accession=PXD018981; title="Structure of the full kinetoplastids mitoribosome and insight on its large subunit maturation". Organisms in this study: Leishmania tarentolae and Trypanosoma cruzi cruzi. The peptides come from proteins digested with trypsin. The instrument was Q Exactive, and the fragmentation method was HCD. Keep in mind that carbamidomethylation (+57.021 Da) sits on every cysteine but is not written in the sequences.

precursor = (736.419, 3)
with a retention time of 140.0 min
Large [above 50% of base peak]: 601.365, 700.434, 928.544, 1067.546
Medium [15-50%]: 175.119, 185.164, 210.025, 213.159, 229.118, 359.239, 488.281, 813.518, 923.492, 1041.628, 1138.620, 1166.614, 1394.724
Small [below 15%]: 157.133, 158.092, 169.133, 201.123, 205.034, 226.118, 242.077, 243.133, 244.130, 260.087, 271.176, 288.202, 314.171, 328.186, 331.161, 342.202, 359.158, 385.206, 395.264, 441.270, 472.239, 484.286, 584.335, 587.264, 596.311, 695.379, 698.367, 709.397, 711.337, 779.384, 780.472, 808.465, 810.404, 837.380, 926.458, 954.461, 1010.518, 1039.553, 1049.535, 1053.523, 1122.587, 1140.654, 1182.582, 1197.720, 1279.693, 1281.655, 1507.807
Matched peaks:
- 175.119: y1
- 288.202: y2
- 359.239: y3
- 488.281: y4
- 601.365: y5
- 700.434: y6
- 813.518: y7
- 928.544: y8
- 1041.628: y9
- 1197.720: y11
- 213.159: b2
- 328.186: b3
- 484.286: b4
- 709.397: b6
- 808.465: b7
- 923.492: b8
- 1010.518: b9
- 1067.546: b10
- 1166.614: b11
- 1279.693: b12
- 1394.724: b13
- 1507.807: b14
- 158.092: y1-17
- 271.176: y2-17
- 584.335: y5-17
- 1049.535: b10-18
- 185.164: a2
- 780.472: a7
- 1039.553: a10
- 1138.620: a11
- 201.123: internal LD-28
- 226.118: internal PQ
- 229.118: internal LD
- 242.077: internal DSG-18
- 243.133: internal LE
- 244.130: internal SGV
- 260.087: internal DSG
- 314.171: internal LEA
- 342.202: internal LDL
- 359.158: internal VDSG
- 385.206: internal GVLD
- 441.270: internal VLDL
Assignment: IVDRPQVDSGVLDLVLEAIR, probability 99%
Modifications: none
Formula: C97H167N27O31
Intensity explained: 90%
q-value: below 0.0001
Protein's organism: Leishmania tarentolae
Neutral mass: 2206.235 Da